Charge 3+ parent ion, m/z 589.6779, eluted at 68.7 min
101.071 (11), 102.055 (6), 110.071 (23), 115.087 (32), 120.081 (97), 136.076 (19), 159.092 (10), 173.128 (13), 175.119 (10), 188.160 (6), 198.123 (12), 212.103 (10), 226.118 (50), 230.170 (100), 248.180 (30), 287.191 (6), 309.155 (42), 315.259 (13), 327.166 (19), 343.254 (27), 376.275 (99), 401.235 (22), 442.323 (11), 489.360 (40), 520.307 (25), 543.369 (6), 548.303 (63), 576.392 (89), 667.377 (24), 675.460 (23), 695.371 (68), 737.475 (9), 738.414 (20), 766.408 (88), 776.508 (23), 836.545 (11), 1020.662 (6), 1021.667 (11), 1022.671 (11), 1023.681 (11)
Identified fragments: y1 = 376.275; y2 = 489.360; y3 = 576.392; y4 = 675.460; y5 = 776.508; b1 = 287.191; b2 = 401.235; b3 = 548.303; b4 = 695.371; b5 = 766.408; a3 = 520.307; a4 = 667.377; a5 = 738.414; int(PQ-CO) = 198.123; int(PQ) = 226.118; int(PQT-H2O) = 309.155; int(PQT) = 327.166; imm(Q) = 101.071; imm(F) = 120.081; whole tag = 230.170
Top candidate: (tmt)-GNFFAPQTVSLK(tmt)
Conf.: 0.99
Monoisotopic mass: 1766.0133 Da; Mass error: -0.8 ppm; Matched intensity: 77%; Bond coverage: 10 of 11; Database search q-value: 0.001; Protein: IQ motif containing GTPase activating protein 1 (IQGAP1, A0A669CD18); Residues: 83-94; Residues the ladder does not order: P6-Q7

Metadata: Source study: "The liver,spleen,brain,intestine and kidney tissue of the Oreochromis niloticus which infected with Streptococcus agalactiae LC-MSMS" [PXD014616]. The origin of the sample is Oreochromis niloticus niloticus. Sample conditions: fraction: 10. The proteins underwent trypsin digestion. Acquisition: HCD on Q Exactive.